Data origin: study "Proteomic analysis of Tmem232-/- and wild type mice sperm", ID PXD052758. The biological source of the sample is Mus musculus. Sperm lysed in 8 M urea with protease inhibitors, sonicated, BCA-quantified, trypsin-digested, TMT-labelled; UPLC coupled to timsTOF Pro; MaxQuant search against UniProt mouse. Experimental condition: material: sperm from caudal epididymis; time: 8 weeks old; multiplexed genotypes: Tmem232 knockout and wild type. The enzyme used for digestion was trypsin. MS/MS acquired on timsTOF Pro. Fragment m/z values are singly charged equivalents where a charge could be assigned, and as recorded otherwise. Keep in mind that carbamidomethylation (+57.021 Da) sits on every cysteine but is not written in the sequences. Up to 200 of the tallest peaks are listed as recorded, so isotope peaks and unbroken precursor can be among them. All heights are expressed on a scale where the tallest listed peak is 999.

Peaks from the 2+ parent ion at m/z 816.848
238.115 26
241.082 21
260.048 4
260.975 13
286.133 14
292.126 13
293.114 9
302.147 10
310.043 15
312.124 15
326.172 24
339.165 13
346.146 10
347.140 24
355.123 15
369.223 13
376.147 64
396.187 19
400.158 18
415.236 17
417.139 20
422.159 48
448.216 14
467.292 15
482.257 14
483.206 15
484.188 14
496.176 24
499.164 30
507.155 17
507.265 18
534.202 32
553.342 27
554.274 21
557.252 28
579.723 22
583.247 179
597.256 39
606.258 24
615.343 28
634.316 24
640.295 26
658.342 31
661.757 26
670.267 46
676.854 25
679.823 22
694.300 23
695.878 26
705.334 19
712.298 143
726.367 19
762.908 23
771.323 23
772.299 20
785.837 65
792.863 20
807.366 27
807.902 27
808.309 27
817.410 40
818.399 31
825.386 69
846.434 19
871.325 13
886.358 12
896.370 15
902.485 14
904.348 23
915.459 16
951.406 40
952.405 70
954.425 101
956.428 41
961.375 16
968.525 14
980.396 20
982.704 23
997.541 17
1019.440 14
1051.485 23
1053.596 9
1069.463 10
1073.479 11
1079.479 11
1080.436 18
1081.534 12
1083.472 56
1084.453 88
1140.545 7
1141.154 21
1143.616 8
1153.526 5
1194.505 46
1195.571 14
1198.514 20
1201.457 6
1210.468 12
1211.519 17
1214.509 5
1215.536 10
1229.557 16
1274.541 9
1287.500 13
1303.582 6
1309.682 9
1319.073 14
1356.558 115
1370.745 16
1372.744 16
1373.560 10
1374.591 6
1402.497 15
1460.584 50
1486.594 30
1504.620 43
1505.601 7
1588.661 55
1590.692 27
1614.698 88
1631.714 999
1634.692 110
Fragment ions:
* 241.082 = b2-H2O
* 422.159 = b3
* 583.247 = y4
* 597.256 = y9-H2O++
* 606.258 = y9++
* 694.300 = y5-H2O
* 712.298 = y5
* 807.366 = y6-H2O
* 808.309 = b6
* 825.386 = y6
* 904.348 = b7-NH3
* 954.425 = y7
* 1083.472 = y8
* 1194.505 = y9-NH3
* 1211.519 = y9
* 1356.558 = y10-H2O
* 1374.591 = y10
* 1486.594 = b11
Peptide matches:
1. EEYQEELEFCEK (prob. 90%)
Mods: only the fixed ones
Explained intensity: 23%
Protein match: Hsp70-binding protein 1 (Hspbp1, Q99P31)